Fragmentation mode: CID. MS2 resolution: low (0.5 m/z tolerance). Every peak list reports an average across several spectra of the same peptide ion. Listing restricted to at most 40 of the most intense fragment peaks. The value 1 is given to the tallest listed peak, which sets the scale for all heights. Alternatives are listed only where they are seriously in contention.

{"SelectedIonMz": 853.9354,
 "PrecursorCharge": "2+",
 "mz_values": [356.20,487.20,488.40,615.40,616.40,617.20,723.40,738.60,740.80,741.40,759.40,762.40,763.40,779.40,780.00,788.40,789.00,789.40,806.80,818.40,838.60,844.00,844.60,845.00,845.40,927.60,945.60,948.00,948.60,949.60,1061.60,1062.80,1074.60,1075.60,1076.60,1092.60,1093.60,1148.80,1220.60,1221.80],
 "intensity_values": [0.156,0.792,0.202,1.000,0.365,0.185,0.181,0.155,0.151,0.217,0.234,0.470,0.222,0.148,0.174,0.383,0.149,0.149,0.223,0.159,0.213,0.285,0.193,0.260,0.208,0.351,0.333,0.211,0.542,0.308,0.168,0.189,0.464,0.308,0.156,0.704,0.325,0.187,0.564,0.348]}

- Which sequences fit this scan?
  SAATEVSLWFKPEEL (confident, 99%)

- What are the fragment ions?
  487.20 = y4; 615.40 = y5; 762.40 = y6; 948.60 = y7; 1061.60 = y8; 1148.80 = y9; 759.40 = b8; 945.60 = b9; 1092.60 = b10; 1220.60 = b11; 788.40 = b14^2; 741.40 = b8-18; 1074.60 = b10-18; 488.40 = y4 isotope; 616.40 = y5 isotope; 763.40 = y6 isotope; 949.60 = y7 isotope; 1075.60 = b10-18 isotope; 1093.60 = b10 isotope

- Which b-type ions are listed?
  b8, b9, b10, b11 and b14.

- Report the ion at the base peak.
  The peak at m/z 615.40 is y5: the last 5 residues (KPEEL), charge 1+.